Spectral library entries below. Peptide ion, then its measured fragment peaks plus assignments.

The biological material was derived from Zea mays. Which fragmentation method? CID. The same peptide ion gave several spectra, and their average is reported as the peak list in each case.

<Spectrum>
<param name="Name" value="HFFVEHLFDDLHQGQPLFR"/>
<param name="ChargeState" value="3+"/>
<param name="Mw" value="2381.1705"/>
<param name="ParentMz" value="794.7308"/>
<ms2>
  <p mz="285.135" intensity="42" label="b2"/>
  <p mz="432.201" intensity="22" label="b3"/>
  <p mz="491.759" intensity="47" label="y8^2"/>
  <p mz="492.275" intensity="33"/>
  <p mz="531.265" intensity="26" label="b4"/>
  <p mz="548.307" intensity="26" label="y9^2"/>
  <p mz="548.797" intensity="21"/>
  <p mz="606.321" intensity="23"/>
  <p mz="644.780" intensity="32"/>
  <p mz="692.009" intensity="65"/>
  <p mz="695.831" intensity="23"/>
  <p mz="700.823" intensity="23" label="b11^2"/>
  <p mz="717.403" intensity="31" label="y6"/>
  <p mz="718.394" intensity="27"/>
  <p mz="745.855" intensity="39"/>
  <p mz="749.365" intensity="30"/>
  <p mz="764.843" intensity="24"/>
  <p mz="769.346" intensity="27" label="b12^2"/>
  <p mz="785.397" intensity="24"/>
  <p mz="787.387" intensity="22"/>
  <p mz="796.928" intensity="26"/>
  <p mz="807.389" intensity="34"/>
  <p mz="819.396" intensity="24"/>
  <p mz="845.450" intensity="65" label="y7"/>
  <p mz="846.468" intensity="33"/>
  <p mz="910.436" intensity="24" label="b7"/>
  <p mz="920.475" intensity="26"/>
  <p mz="925.926" intensity="47" label="b15^2"/>
  <p mz="926.448" intensity="41" label="y15^2"/>
  <p mz="927.440" intensity="26"/>
  <p mz="975.985" intensity="23" label="y16^2"/>
  <p mz="976.486" intensity="39" label="y16^2 isotope"/>
  <p mz="982.510" intensity="48" label="y8"/>
  <p mz="1011.506" intensity="34"/>
  <p mz="1037.527" intensity="95"/>
  <p mz="1049.523" intensity="54" label="y17^2"/>
  <p mz="1050.015" intensity="100" label="y17^2 isotope"/>
  <p mz="1059.992" intensity="23"/>
  <p mz="1123.030" intensity="38" label="y18^2"/>
  <p mz="1326.626" intensity="35"/>
</ms2>
</Spectrum>
Match probability: 0.99